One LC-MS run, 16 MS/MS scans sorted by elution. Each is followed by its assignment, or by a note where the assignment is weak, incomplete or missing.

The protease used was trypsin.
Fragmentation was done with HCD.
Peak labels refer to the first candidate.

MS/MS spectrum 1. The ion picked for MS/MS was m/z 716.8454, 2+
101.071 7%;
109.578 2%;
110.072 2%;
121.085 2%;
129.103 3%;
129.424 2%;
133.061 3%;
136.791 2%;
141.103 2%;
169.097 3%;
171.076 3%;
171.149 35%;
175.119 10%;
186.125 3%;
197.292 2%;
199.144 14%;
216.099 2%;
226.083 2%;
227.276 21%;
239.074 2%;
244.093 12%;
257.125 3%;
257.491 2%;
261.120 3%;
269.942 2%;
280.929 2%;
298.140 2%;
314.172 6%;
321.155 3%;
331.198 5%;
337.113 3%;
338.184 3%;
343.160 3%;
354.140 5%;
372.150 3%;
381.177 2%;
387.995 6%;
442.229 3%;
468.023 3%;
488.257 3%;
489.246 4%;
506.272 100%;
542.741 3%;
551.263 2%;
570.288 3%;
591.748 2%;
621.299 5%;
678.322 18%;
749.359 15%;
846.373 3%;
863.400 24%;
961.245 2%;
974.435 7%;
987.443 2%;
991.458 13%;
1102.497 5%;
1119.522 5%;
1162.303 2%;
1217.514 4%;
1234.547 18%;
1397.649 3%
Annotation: 101.07 -> immonium Q; 141.10 -> int(PA-CO); 169.10 -> int(PA); 171.15 -> a2; 175.12 -> y1; 199.14 -> b2; 216.10 -> int(DQ-CO); 244.09 -> int(DQ); 257.13 -> int(QQ); 314.17 -> b3; 321.16 -> y2-NH3; 338.18 -> y2; 343.16 -> int(VDQ); 372.15 -> int(DQQ); 442.23 -> b4; 489.25 -> y4-NH3; 506.27 -> y4; 551.26 -> y10-H2O^2+; 570.29 -> b5; 621.30 -> y5; 678.32 -> y6; 749.36 -> y7; 846.37 -> y8-NH3; 863.40 -> y8; 974.44 -> y9-NH3; 991.46 -> y9; 1102.50 -> y10-NH3; 1119.52 -> y10; 1217.51 -> y11-NH3; 1234.55 -> y11
Interpretation: VVDQQNAGDPAYR
Probability correct: 0.99

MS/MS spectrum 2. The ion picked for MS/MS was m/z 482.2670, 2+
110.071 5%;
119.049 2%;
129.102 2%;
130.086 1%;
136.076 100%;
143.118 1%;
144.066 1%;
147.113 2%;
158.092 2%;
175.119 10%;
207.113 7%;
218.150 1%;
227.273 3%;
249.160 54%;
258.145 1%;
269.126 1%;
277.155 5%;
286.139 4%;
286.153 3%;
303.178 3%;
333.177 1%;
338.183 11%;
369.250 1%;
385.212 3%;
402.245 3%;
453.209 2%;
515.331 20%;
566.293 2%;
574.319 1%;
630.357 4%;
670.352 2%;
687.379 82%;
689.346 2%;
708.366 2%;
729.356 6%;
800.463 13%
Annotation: 136.08 -> immonium Y; 158.09 -> y1-NH3; 175.12 -> y1; 249.16 -> a2; 277.16 -> b2; 286.14 -> int(IGD); 286.15 -> y2-NH3; 303.18 -> y2; 402.25 -> y3; 515.33 -> y4; 630.36 -> y5; 670.35 -> y6-NH3; 687.38 -> y6; 800.46 -> y7
Interpretation: YIGDLVQR
Probability correct: 0.99

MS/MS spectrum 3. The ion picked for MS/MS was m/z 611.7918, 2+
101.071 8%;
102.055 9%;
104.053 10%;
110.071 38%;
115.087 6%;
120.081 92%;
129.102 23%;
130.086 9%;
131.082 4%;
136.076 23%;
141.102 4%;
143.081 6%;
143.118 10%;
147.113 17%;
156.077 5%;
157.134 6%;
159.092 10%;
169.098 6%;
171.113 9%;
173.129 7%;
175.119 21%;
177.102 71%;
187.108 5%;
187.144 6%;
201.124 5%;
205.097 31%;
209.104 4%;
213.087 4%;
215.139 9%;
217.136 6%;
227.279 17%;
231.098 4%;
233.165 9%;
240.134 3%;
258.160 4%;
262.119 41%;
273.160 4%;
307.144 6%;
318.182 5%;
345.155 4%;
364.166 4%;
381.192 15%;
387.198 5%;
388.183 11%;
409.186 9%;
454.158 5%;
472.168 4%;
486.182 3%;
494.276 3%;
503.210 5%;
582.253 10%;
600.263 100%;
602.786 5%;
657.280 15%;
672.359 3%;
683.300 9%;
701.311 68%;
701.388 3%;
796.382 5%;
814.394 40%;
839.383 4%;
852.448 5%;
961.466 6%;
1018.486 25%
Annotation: 120.08 -> immonium F; 129.10 -> y1-H2O; 130.09 -> y1-NH3; 147.11 -> y1; 177.10 -> a2; 187.14 -> int(IT-CO); 205.10 -> b2; 213.09 -> int(PD); 215.14 -> int(IT); 262.12 -> b3; 318.18 -> int(GFI); 381.19 -> a4; 388.18 -> y4; 409.19 -> b4; 454.16 -> int(PDDGS(-h2o)); 486.18 -> y5-NH3; 503.21 -> y5; 582.25 -> y6-H2O; 600.26 -> y6; 602.79 -> prec-H2O^2+; 683.30 -> y7-H2O; 701.31 -> y7; 796.38 -> y8-H2O; 814.39 -> y8; 961.47 -> y9; 1018.49 -> y10
Interpretation: GFGFITPDDGS(-h2o)K
Probability correct: 0.50
Next best: GFGFITPDD(-h2o)GSK [0.35]; none of these [0.15]

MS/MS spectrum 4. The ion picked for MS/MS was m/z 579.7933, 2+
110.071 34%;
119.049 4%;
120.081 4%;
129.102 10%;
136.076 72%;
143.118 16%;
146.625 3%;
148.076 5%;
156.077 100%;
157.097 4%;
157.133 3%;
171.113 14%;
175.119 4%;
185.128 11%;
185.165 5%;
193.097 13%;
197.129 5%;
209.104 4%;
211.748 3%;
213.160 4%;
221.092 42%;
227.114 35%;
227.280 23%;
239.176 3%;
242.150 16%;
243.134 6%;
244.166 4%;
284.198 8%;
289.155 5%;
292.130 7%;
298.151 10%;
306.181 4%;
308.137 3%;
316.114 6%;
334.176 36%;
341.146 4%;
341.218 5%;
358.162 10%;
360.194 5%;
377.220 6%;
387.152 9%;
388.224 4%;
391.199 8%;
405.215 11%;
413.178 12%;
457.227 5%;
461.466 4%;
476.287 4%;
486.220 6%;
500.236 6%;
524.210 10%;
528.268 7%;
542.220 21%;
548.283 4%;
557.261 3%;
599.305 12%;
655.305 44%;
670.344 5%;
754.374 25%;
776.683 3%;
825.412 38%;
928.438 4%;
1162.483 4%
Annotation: 110.07 -> immonium H; 136.08 -> immonium Y; 143.12 -> int(GI-CO); 156.08 -> y1; 157.13 -> int(IA-CO); 171.11 -> int(GI); 185.13 -> int(IA); 185.17 -> int(VI-CO); 193.10 -> a2; 209.10 -> y2-H2O; 213.16 -> int(VI); 221.09 -> b2; 227.11 -> y2; 242.15 -> int(GIA); 243.13 -> int(IE); 284.20 -> int(IAV); 298.15 -> y3; 306.18 -> a3; 316.11 -> int(EDA); 334.18 -> b3; 341.22 -> int(GIAV); 358.16 -> int(IED); 377.22 -> a4; 387.15 -> int(EDAA); 405.22 -> b4; 413.18 -> y4; 457.23 -> int(VIED); 524.21 -> y5-H2O; 542.22 -> y5; 655.31 -> y6; 754.37 -> y7; 825.41 -> y8
Interpretation: YGIAVIEDAAH
Probability correct: 0.99

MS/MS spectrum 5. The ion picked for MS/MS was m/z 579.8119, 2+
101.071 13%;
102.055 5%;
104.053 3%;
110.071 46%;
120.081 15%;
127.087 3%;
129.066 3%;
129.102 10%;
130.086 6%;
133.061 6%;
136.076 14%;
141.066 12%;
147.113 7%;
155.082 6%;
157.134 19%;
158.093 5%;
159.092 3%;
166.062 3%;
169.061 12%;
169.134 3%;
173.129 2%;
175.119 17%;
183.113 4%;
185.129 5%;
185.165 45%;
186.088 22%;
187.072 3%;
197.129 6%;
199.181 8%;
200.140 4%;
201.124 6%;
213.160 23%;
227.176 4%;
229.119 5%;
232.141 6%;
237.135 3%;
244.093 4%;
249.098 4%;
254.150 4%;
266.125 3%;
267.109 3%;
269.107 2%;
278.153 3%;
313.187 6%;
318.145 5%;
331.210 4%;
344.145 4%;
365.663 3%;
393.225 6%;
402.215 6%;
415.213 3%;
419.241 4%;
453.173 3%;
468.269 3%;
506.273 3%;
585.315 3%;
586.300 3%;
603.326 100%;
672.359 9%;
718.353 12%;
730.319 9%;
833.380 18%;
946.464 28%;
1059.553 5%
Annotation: 120.08 -> immonium F; 158.09 -> y1-NH3; 175.12 -> y1; 185.17 -> a2; 199.18 -> int(LL-CO); 201.12 -> int(LD-CO); 213.16 -> b2; 227.18 -> int(LL); 229.12 -> int(LD); 344.15 -> int(LDD); 402.22 -> y3-NH3; 419.24 -> y3; 506.27 -> y4; 585.32 -> y5-H2O; 586.30 -> y5-NH3; 603.33 -> y5; 718.35 -> y6; 833.38 -> y7; 946.46 -> y8; 1059.55 -> y9
Interpretation: VLLDDPSPFR
Probability correct: 0.99

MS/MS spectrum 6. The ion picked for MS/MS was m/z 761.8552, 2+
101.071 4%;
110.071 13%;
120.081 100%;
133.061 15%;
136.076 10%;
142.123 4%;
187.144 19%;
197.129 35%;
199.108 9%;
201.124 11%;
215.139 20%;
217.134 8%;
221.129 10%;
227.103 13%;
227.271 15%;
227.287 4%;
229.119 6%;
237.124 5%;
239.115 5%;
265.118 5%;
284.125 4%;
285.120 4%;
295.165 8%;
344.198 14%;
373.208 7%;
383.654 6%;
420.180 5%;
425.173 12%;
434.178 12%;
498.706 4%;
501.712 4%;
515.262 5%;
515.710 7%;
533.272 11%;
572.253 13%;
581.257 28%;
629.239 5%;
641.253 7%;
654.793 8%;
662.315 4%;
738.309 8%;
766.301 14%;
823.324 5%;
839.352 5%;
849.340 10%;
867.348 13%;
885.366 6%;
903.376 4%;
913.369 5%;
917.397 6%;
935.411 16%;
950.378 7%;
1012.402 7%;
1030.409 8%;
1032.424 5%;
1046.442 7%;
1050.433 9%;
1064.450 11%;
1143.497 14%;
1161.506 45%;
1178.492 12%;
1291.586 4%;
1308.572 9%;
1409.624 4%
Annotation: 101.07 -> immonium Q; 110.07 -> immonium H; 120.08 -> immonium F; 133.06 -> y1; 136.08 -> immonium Y; 201.12 -> a2; 229.12 -> b2; 885.37 -> b7-H2O; 903.38 -> b7; 1032.42 -> b8-H2O; 1050.43 -> b8; 1178.49 -> b9; 1291.59 -> b10
Interpretation: EVMEYHNFQLVN
Probability correct: 0.65
Next best: none of these [0.35]

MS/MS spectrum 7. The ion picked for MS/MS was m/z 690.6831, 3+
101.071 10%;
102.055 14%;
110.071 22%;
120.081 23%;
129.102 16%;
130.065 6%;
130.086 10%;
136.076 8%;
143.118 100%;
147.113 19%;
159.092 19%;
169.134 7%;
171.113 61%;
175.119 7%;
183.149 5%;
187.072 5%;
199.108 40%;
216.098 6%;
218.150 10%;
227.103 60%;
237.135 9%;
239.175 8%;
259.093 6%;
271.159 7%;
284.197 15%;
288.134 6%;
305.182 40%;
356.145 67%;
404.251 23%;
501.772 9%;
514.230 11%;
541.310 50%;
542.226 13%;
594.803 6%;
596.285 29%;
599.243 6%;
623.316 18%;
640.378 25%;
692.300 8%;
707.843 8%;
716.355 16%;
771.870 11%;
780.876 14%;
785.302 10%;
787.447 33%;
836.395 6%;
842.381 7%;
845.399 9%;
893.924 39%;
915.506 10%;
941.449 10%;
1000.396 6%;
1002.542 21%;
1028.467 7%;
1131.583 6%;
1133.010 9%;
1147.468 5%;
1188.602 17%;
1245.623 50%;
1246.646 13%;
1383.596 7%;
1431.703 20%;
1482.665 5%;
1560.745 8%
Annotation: 101.07 -> immonium Q; 102.06 -> immonium E; 110.07 -> immonium H; 120.08 -> immonium F; 129.10 -> y1-H2O; 130.09 -> y1-NH3; 143.12 -> a2; 147.11 -> y1; 159.09 -> immonium W; 171.11 -> b2; 187.07 -> int(GE); 199.11 -> int(PE-CO); 216.10 -> int(SQ); 218.15 -> y2; 227.10 -> int(PE); 237.14 -> int(VH); 259.09 -> int(EE); 271.16 -> y5^2+; 284.20 -> b3; 305.18 -> y3; 356.15 -> int(PEE); 404.25 -> y4; 501.77 -> y9^2+; 541.31 -> y5; 542.23 -> int(PEEW); 594.80 -> y11^2+; 596.29 -> y16^3+; 599.24 -> int(PEEWG); 623.32 -> y12^2+; 640.38 -> y6; 707.84 -> y13-NH3^2+; 716.36 -> y13^2+; 771.87 -> y14-H2O^2+; 780.88 -> y14^2+; 787.45 -> y7; 836.40 -> y15-H2O^2+; 845.40 -> y15^2+; 893.92 -> y16^2+; 915.51 -> y8; 1002.54 -> y9; 1131.58 -> y10; 1188.60 -> y11; 1245.62 -> y12; 1431.70 -> y13; 1560.75 -> y14
Interpretation: GILPEEWGGESQFVHVSAK
Probability correct: 0.99

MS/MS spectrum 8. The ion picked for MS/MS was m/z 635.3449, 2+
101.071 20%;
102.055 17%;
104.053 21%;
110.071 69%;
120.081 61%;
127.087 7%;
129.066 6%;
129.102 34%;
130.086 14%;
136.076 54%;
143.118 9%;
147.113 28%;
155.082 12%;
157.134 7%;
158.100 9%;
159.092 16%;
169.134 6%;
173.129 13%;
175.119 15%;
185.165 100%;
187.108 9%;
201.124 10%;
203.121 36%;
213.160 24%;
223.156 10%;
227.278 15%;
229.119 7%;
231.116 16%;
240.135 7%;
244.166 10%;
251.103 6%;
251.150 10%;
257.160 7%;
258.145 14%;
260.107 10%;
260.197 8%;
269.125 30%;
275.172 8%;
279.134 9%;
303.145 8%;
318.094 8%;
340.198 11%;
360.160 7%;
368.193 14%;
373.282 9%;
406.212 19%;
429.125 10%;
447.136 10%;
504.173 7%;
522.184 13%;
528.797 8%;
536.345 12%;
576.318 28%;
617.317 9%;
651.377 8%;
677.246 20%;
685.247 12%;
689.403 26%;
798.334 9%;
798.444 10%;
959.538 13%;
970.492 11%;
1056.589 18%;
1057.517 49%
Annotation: 120.08 -> immonium F; 129.10 -> y1-H2O; 130.09 -> y1-NH3; 136.08 -> immonium Y; 147.11 -> y1; 185.17 -> a2; 213.16 -> b2; 260.20 -> y2; 373.28 -> y3; 536.35 -> y4; 651.38 -> y5; 798.44 -> y6; 970.49 -> y8; 1057.52 -> y9
Interpretation: LVSGDFDYLLK
Probability correct: 0.90

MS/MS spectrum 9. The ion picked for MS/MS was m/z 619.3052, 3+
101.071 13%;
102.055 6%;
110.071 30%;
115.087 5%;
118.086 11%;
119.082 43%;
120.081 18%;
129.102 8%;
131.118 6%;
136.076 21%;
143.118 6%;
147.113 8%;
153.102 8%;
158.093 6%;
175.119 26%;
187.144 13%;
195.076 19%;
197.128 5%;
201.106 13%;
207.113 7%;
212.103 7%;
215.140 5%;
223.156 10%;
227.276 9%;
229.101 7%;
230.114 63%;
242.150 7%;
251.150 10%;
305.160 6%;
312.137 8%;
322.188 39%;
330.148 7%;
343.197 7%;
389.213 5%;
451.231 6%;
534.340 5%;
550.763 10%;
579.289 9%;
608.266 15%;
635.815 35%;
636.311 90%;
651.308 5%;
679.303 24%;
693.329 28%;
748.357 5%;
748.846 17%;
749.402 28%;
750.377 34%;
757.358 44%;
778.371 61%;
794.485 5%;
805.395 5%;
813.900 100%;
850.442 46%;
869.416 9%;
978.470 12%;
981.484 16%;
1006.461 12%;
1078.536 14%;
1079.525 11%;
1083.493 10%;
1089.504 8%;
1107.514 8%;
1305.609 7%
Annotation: 101.07 -> immonium Q; 102.06 -> immonium E; 120.08 -> immonium F; 158.09 -> y1-NH3; 175.12 -> y1; 187.14 -> int(TL-CO); 197.13 -> int(VP); 201.11 -> int(PM-CO); 212.10 -> b2-H2O; 215.14 -> int(TL); 229.10 -> int(PM); 230.11 -> b2; 242.15 -> int(QL); 305.16 -> y2-NH3; 312.14 -> int(PMT-H2O); 322.19 -> y2; 330.15 -> int(PMT); 343.20 -> b3; 451.23 -> y3; 579.29 -> y4; 608.27 -> b5; 636.31 -> y5; 651.31 -> a6; 679.30 -> b6; 693.33 -> y12^2+; 748.36 -> y13-H2O^2+; 748.85 -> y13-NH3^2+; 749.40 -> y6; 750.38 -> a7; 757.36 -> y13^2+; 778.37 -> b7; 813.90 -> y14^2+; 850.44 -> y7; 869.42 -> y15-NH3^2+; 978.47 -> a9; 981.48 -> y8; 1006.46 -> b9; 1078.54 -> y9; 1089.50 -> b10-H2O; 1107.51 -> b10
Interpretation: TQLQDAVPMTLGQEFR + a sodium ion in place of a proton (+21.982 Da) (site open)
Probability correct: 0.90

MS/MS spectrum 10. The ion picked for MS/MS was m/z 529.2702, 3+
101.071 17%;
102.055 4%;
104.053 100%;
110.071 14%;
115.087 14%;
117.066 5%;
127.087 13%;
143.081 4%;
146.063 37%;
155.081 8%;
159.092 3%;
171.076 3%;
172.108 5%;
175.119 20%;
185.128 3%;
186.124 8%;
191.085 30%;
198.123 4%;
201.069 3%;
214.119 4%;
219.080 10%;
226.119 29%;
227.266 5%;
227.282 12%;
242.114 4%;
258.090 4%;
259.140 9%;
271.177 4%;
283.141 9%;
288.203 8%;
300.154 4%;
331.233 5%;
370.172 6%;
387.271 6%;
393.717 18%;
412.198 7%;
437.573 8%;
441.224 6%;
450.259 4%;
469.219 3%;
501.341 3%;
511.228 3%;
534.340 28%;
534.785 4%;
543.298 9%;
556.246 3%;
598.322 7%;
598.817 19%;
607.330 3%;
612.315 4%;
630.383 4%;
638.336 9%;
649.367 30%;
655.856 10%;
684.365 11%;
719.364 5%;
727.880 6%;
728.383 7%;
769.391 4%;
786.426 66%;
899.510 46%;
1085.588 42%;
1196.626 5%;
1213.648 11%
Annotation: 101.07 -> immonium Q; 104.05 -> immonium M; 110.07 -> immonium H; 127.09 -> int(GP-CO); 155.08 -> int(GP); 159.09 -> immonium W; 175.12 -> y1; 191.09 -> a2; 198.12 -> int(PQ-CO); 201.07 -> b2-H2O; 219.08 -> b2; 226.12 -> int(PQ); 242.11 -> int(SGP); 258.09 -> b3-H2O; 271.18 -> y2-NH3; 283.14 -> int(GPQ); 288.20 -> y2; 370.17 -> int(SGPQ); 387.27 -> y3; 393.72 -> y6^2+; 412.20 -> int(PQW); 437.57 -> y10^3+; 450.26 -> y7^2+; 469.22 -> b8^2+; 534.34 -> y4; 534.79 -> y8-NH3^2+; 543.30 -> y8^2+; 598.32 -> y9-H2O^2+; 598.82 -> y9-NH3^2+; 607.33 -> y9^2+; 649.37 -> y5; 655.86 -> y10^2+; 684.37 -> y11^2+; 719.36 -> y12-NH3^2+; 727.88 -> y12^2+; 728.38 -> y12^2+ iso1; 786.43 -> y6; 899.51 -> y7; 1085.59 -> y8; 1196.63 -> y9-NH3; 1213.65 -> y9
Interpretation: MSGPQWLHDFVLR
Probability correct: 0.99

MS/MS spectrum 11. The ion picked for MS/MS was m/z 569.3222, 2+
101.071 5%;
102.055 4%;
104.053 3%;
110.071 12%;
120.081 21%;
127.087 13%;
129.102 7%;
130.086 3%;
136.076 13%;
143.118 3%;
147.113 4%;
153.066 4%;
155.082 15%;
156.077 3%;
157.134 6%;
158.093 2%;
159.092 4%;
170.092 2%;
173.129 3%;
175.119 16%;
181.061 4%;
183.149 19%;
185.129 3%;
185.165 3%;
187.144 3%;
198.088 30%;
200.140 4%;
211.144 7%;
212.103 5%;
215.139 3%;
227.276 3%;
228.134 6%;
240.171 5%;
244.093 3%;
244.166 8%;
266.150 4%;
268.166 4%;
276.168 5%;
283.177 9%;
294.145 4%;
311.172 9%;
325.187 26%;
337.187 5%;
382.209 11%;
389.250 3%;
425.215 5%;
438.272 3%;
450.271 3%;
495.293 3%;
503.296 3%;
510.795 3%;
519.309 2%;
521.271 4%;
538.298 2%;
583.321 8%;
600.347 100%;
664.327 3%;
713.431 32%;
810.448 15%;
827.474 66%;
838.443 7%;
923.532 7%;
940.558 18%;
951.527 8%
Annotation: 158.09 -> y1-NH3; 170.09 -> a2; 175.12 -> y1; 183.15 -> int(PL-CO); 187.14 -> int(LT-CO); 198.09 -> b2; 200.14 -> int(LN-CO); 211.14 -> int(PL); 212.10 -> int(PN); 215.14 -> int(LT); 228.13 -> int(LN); 276.17 -> y2; 283.18 -> a3; 311.17 -> b3; 325.19 -> int(PLN); 389.25 -> y3; 425.22 -> b4; 438.27 -> int(PLNL); 503.30 -> y4; 510.80 -> y9-NH3^2+; 519.31 -> y9^2+; 521.27 -> b5-NH3; 538.30 -> b5; 583.32 -> y5-NH3; 600.35 -> y5; 713.43 -> y6; 810.45 -> y7-NH3; 827.47 -> y7; 923.53 -> y8-NH3; 940.56 -> y8
Interpretation: (carb)-GPLNLPNLTR
Probability correct: 0.75
Next best: none of these [0.25]

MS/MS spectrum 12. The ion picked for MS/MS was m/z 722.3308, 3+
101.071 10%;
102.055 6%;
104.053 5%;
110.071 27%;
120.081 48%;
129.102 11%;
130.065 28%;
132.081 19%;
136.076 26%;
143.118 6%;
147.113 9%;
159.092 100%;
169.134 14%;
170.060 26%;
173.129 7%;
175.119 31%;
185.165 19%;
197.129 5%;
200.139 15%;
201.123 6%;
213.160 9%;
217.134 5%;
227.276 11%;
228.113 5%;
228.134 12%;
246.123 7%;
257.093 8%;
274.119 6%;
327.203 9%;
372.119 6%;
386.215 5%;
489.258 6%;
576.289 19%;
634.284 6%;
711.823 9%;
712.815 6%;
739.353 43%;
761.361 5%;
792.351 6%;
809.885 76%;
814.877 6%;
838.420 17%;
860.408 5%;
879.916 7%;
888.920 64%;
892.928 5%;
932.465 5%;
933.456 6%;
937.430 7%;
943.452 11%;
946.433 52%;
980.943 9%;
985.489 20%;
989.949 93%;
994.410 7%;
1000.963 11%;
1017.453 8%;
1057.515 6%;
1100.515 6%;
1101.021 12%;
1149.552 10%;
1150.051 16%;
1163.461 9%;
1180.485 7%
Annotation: 101.07 -> immonium Q; 120.08 -> immonium F; 136.08 -> immonium Y; 159.09 -> immonium W; 169.13 -> int(PV-CO); 173.13 -> int(VT-CO); 175.12 -> y1; 197.13 -> int(PV); 201.12 -> int(VT); 246.12 -> a2; 274.12 -> b2; 489.26 -> y3; 576.29 -> y4; 634.28 -> int(PVTAQD(na)); 711.82 -> y11^2+; 739.35 -> y5; 761.36 -> y12^2+; 809.89 -> y13^2+; 838.42 -> y6; 860.41 -> y14^2+; 879.92 -> y15-H2O^2+; 888.92 -> y15^2+; 937.43 -> y16-H2O^2+; 946.43 -> y16^2+; 980.94 -> y17-H2O^2+; 985.49 -> y7; 989.95 -> y17^2+; 1163.46 -> b11-NH3; 1180.49 -> b11
Interpretation: WSDGTPVTAQDFVYSWQR + a sodium ion in place of a proton (+21.982 Da) (site open)
Probability correct: 0.90

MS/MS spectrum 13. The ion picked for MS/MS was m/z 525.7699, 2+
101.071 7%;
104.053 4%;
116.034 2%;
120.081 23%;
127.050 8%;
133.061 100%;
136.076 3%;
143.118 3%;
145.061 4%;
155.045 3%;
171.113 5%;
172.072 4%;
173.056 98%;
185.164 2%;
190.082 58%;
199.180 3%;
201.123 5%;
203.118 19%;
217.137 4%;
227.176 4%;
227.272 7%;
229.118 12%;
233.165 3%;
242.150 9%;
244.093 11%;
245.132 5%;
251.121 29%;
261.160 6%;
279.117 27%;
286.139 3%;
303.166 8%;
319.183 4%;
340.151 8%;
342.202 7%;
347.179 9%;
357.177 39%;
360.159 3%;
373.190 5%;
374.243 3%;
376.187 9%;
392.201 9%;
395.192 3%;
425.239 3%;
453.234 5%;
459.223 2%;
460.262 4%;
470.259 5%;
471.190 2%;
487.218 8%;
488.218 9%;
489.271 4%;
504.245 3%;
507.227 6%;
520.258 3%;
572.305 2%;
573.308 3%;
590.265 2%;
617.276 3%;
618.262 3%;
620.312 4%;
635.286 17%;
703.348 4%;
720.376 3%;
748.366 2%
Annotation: 101.07 -> immonium Q; 104.05 -> immonium M; 116.03 -> y1-NH3; 120.08 -> immonium F; 133.06 -> y1; 143.12 -> int(LG-CO); 171.11 -> int(LG); 172.07 -> y2-H2O; 173.06 -> y2-NH3; 190.08 -> y2; 199.18 -> int(LL-CO); 201.12 -> int(DL-CO); 217.14 -> int(ML-CO); 227.18 -> int(LL); 229.12 -> int(DL); 242.15 -> int(LQ); 244.09 -> int(QD); 245.13 -> int(ML); 251.12 -> a2; 279.12 -> b2; 286.14 -> y3-NH3; 303.17 -> y3; 342.20 -> int(DLL); 357.18 -> int(LQD); 373.19 -> int(MLQ); 392.20 -> b3; 470.26 -> int(LQDL); 488.22 -> int(MLQD); 520.26 -> b4; 617.28 -> b5-H2O; 618.26 -> b5-NH3; 635.29 -> b5; 720.38 -> a6; 748.37 -> b6
Interpretation: FMLQDLLGN
Probability correct: 0.99

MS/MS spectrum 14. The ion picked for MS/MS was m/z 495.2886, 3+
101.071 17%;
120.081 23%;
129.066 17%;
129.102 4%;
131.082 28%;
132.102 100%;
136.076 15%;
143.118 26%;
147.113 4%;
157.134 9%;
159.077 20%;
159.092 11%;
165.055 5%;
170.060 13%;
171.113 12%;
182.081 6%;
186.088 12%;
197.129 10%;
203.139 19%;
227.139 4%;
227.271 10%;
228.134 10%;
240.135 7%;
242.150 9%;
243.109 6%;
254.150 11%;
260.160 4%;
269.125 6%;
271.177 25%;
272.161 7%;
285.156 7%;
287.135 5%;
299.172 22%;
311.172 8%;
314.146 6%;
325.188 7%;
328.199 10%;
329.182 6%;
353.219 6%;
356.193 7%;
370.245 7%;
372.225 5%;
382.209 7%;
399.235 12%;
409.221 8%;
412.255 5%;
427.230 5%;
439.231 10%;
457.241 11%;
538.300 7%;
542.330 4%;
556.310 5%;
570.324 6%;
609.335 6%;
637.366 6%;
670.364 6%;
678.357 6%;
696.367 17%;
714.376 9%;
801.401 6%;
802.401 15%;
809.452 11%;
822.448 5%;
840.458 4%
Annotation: 131.08 -> a2; 132.10 -> y1; 159.08 -> b2; 186.09 -> int(GAG); 203.14 -> y2; 228.13 -> int(GLG); 242.15 -> y3-H2O; 254.15 -> b3-H2O; 260.16 -> y3; 272.16 -> b3; 285.16 -> int(VGAG); 299.17 -> int(IGAG); 311.17 -> b4-H2O; 329.18 -> b4; 382.21 -> b5-H2O; 439.23 -> b6-H2O; 457.24 -> b6; 542.33 -> a7; 570.32 -> b7; 609.34 -> b8-H2O; 696.37 -> b9-H2O; 714.38 -> b9; 809.45 -> b10-H2O
Interpretation: SAIGAGLGSLVGAGIGAL
Probability correct: 0.99

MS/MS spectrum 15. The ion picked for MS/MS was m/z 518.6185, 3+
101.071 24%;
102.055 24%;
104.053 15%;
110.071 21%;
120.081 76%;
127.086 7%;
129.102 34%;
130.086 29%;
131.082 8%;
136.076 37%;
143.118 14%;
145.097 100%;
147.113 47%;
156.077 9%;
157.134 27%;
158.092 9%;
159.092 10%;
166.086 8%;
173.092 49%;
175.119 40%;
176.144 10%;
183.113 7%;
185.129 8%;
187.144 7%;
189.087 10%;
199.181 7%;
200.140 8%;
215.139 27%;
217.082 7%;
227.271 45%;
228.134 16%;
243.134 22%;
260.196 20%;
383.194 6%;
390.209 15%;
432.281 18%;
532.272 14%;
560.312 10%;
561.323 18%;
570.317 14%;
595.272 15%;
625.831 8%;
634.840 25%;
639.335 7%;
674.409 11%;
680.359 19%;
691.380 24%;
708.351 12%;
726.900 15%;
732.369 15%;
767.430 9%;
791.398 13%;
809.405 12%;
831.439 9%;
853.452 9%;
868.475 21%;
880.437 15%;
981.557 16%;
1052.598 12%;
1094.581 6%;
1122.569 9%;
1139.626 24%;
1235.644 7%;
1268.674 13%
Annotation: -
Interpretation: no reliable match

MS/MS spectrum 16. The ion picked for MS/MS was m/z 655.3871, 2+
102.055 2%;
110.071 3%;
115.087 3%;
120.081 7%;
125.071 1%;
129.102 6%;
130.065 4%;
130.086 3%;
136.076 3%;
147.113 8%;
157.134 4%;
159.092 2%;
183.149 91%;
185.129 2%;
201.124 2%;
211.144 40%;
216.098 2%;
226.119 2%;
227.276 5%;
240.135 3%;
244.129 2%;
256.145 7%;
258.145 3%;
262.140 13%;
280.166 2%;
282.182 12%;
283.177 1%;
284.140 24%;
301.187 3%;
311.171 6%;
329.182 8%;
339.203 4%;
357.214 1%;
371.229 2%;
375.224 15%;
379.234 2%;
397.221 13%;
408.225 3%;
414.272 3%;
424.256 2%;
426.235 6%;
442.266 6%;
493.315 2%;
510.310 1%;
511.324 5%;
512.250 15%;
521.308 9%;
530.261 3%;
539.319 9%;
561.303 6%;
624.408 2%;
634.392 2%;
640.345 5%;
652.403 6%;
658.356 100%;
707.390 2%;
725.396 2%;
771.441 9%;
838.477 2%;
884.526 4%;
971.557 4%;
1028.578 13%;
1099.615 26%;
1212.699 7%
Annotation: 129.10 -> y1-H2O; 130.09 -> y1-NH3; 147.11 -> y1; 157.13 -> int(LA-CO); 159.09 -> immonium W; 183.15 -> a2; 185.13 -> int(LA); 201.12 -> int(SL); 211.14 -> b2; 216.10 -> int(AGS); 240.14 -> int(GSL-H2O); 244.13 -> y2-H2O; 256.15 -> int(PW-CO); 258.15 -> int(GSL); 262.14 -> y2; 282.18 -> b3; 284.14 -> int(PW); 329.18 -> int(LAGS); 339.20 -> b4; 357.21 -> y3-H2O; 371.23 -> int(GSLI); 375.22 -> y3; 397.22 -> int(IPW); 408.23 -> b5-H2O; 426.24 -> b5; 510.31 -> int(LIPW); 511.32 -> a6; 512.25 -> int(PWID); 521.31 -> b6-H2O; 539.32 -> b6; 561.30 -> y4; 624.41 -> a7; 634.39 -> b7-H2O; 640.35 -> y5-H2O; 652.40 -> b7; 658.36 -> y5; 771.44 -> y6; 884.53 -> y7; 971.56 -> y8; 1028.58 -> y9; 1099.62 -> y10; 1212.70 -> y11
Interpretation: PLAGSLIPWIDK
Probability correct: 0.90